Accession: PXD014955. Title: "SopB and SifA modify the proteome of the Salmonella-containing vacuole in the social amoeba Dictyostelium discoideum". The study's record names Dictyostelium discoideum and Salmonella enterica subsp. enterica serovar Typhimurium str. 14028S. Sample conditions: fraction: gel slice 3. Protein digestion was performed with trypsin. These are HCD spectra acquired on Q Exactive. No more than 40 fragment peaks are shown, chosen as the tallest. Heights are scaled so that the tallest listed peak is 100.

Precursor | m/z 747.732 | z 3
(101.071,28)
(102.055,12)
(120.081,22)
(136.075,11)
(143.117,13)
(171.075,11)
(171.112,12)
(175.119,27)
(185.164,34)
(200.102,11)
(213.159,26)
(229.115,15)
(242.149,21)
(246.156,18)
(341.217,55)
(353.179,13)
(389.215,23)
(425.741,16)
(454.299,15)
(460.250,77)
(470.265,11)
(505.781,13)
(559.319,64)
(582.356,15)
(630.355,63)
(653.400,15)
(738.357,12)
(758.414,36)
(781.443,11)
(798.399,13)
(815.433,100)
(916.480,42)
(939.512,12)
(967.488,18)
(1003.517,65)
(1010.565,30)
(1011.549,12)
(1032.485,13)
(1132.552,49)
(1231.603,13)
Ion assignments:
815.433  y8+
460.250  y4+
1003.517  y10+
559.319  y5+
630.355  y6+
341.217  b3+
1132.552  y11+
916.480  y9+
758.414  y7+
185.164  a2+
1010.565  b10+
101.071  immonium Q
175.119  y1+
213.159  b2+
389.215  y3+
242.149  internal QL
246.156  y2+
653.400  b6+
454.299  b4+
582.356  b5+
798.399  y8-NH3+
1231.603  y12+
143.117  internal AV-CO
171.112  internal AV
102.055  immonium E
939.512  b9+
781.443  b7+
200.102  internal QA
Top candidate: LVQLQAQSAAVESTGQAVAE[Methyl]AR
Certainty: 90%
Modifications: methylation on E20
Chemical formula: C94H161N29O34
Calculated monoisotopic mass: 2240.1761 Da
Intensity explained: 84%
Bonds covered: 19 of 21
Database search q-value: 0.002
Source protein: Major vault protein beta (mvpB, P54659)
Species: Dictyostelium discoideum
Precursor neutral mass: 2240.174 Da
Order not fixed by the main ion series: L1-V2, S8-A9